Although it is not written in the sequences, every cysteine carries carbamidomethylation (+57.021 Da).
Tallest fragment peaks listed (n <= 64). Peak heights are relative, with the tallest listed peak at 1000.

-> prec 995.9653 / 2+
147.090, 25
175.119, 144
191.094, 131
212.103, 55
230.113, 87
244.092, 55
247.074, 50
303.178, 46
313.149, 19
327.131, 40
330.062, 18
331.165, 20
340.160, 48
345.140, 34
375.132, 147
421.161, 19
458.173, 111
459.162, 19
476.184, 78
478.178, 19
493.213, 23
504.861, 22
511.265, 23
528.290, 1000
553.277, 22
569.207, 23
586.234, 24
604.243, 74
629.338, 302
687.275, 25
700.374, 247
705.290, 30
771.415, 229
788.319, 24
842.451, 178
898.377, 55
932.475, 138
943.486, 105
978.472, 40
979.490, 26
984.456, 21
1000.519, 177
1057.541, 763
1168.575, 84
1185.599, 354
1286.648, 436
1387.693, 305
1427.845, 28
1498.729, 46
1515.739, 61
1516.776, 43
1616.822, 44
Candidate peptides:
#1 MDQTQTTQGGTAAATPGAQR (prob. 0.99)
Modified residues: none
Molecular formula: C78H131N27O32S
Monoisotopic mass: 1989.9174 Da
Error: -0.7 ppm
Intensity explained: 86%
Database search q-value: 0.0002
From protein: Alkaline phosphatase synthesis transcriptional regulatory protein PhoP (phoP2, A0ABY3YYH7)
Organism: Streptomyces rimosus
Fragment assignments:
147.090, 25 <unknown>
175.119, 144 <y(1)>
191.094, 131 <unknown>
212.103, 55 <int(QT-H2O)>
230.113, 87 <int(QT)>
244.092, 55 <int(DQ)>
247.074, 50 <b(2)>
303.178, 46 <y(2)>
313.149, 19 <int(TQT-H2O)>
327.131, 40 <int(DQT-H2O)>
330.062, 18 <unknown>
331.165, 20 <int(TQT)>
340.160, 48 <unknown>
345.140, 34 <int(DQT)>
375.132, 147 <b(3)>
421.161, 19 <unknown>
458.173, 111 <b(4)-H2O>
459.162, 19 <unknown>
476.184, 78 <b(4)>
478.178, 19 <unknown>
493.213, 23 <unknown>
504.861, 22 <unknown>
511.265, 23 <y(5)-NH3>
528.290, 1000 <y(5)>
553.277, 22 <unknown>
569.207, 23 <unknown>
586.234, 24 <b(5)-H2O>
604.243, 74 <b(5)>
629.338, 302 <y(6)>
687.275, 25 <b(6)-H2O>
700.374, 247 <y(7)>
705.290, 30 <b(6)>
771.415, 229 <y(8)>
788.319, 24 <b(7)-H2O>
842.451, 178 <y(9)>
898.377, 55 <unknown>
932.475, 138 <unknown>
943.486, 105 <unknown>
978.472, 40 <unknown>
979.490, 26 <unknown>
984.456, 21 <unknown>
1000.519, 177 <y(11)>
1057.541, 763 <y(12)>
1168.575, 84 <y(13)-NH3>
1185.599, 354 <y(13)>
1286.648, 436 <y(14)>
1387.693, 305 <y(15)>
1427.845, 28 <unknown>
1498.729, 46 <y(16)-NH3>
1515.739, 61 <y(16)>
1516.776, 43 <unknown>
1616.822, 44 <unknown>

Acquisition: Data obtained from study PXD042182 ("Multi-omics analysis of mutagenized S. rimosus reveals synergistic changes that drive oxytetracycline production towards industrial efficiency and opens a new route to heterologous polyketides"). Origin (species): Streptomyces rimosus subsp. rimosus. Recorded for this sample: material: cells. Protease used: trypsin. The instrument in this experiment was Q Exactive HF. The peak lists were processed by MaxQuant, which moves fragments of known charge to their 1+ m/z.